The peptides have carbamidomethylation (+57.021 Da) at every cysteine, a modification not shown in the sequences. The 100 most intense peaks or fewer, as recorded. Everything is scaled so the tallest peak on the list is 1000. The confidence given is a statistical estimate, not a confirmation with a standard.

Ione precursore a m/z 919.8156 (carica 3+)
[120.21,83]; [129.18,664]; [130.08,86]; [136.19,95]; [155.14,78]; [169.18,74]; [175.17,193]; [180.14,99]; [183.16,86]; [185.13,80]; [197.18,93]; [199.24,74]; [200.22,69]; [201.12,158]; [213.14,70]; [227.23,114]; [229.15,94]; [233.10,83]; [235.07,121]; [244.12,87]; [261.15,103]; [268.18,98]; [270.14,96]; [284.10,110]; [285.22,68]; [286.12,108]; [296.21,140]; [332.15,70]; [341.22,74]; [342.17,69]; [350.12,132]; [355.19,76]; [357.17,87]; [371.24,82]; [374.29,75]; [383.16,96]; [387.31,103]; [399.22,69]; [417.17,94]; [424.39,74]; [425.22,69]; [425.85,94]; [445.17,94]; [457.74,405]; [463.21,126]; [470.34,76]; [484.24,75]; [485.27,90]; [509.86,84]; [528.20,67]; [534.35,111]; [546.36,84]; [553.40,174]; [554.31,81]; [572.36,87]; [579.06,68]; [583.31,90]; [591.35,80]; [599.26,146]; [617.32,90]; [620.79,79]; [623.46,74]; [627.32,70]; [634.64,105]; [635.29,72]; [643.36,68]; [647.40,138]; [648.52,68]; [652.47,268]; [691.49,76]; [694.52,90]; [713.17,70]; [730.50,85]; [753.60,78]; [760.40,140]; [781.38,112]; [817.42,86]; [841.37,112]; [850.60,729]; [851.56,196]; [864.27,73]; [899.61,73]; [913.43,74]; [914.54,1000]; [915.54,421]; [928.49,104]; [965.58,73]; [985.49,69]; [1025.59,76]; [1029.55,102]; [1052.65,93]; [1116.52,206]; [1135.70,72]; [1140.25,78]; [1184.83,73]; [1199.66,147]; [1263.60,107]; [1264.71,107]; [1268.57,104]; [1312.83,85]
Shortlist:
1. DLKPVVEM[Oxidation]GPDALIMSDPGLIM[Dioxidation]LVR | 80%
Precursor neutral mass: 2756.425 Da
Fragment annotation: 914.54: b17²⁺, 652.47: b6, 175.17: y1, 553.40: b5, 201.12: a2, 599.26: b11²⁺, 781.38: b7 or y14²⁺, 1263.60: y11, 1264.71: y11 iso1, 1268.57: b12, 928.49: b8, 387.31: y3, 229.15: b2, 357.17: b3, 554.31: b5 iso1, 691.49: b13²⁺, 985.49: b9

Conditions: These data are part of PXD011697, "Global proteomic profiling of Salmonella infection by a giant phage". The specimen is from Salmonella phage SPN3US. Recorded for this sample: material: cells; medium: M9CA medium with glucose. The proteins were cleaved with trypsin. Data were collected on Orbitrap Fusion Lumos. Fragment tolerance: 0.5 m/z.